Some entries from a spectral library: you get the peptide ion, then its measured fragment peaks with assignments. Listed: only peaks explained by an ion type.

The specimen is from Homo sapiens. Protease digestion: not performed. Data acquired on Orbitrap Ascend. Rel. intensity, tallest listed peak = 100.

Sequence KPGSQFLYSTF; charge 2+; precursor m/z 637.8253
120.08 88 imm F
136.08 67 imm Y
166.09 40 y1
249.12 12 y2-H2O
267.13 53 y2
370.17 10 int(PGSQ)
645.34 24 b6
758.42 69 b7
921.49 100 b8
1008.52 64 b9
1091.56 19 b10-H2O
1109.57 46 b10
Confidence: 99%